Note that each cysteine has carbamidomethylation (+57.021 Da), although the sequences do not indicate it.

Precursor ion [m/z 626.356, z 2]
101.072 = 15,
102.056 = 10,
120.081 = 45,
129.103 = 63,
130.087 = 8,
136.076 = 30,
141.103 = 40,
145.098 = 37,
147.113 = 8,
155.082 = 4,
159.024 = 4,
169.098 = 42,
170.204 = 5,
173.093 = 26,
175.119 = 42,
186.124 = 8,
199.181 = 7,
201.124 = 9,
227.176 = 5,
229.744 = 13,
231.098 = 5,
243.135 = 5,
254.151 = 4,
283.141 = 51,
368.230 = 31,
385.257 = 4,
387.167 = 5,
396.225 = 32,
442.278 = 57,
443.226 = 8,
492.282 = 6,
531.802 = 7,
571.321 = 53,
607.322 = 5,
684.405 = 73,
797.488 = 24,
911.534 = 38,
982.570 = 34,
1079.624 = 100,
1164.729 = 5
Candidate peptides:
  TAPANLLEGPLR (99%)
PTMs: none
Formula: C55H94N16O17
Theoretical neutral mass: 1250.6983 Da
Share of listed intensity explained: 75%
Protein: Scm-like with four MBT domains protein 2 (Sfmbt2, Q5DTW2)
Position in protein: 166-177
Organism: Mus musculus
Neutral mass: 1250.697 Da
Order taken from the database: T1-A2, P10-L11
Fragment matches: 102.056 imm(E); 141.103 int. AP-CO; 145.098 a2; 155.082 b2-H2O; 169.098 int. AP; 173.093 b2; 175.119 y1; 199.181 int. LL-CO; 227.176 int. LL; 243.135 int. LE; 283.141 int. PAN; 368.230 y3-NH3; 385.257 y3; 396.225 int. PANL; 442.278 y4; 531.802 y10-NH3(2+); 571.321 y5; 684.405 y6; 797.488 y7; 911.534 y8; 982.570 y9; 1079.624 y10

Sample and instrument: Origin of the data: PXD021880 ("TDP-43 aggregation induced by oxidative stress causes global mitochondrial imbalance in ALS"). Organism of origin: Mus musculus. The protein sample was treated with trypsin for digestion. Acquisition instrument: Q Exactive HF. Fragment peaks have been charge-reduced to 1+ wherever their charge could be determined.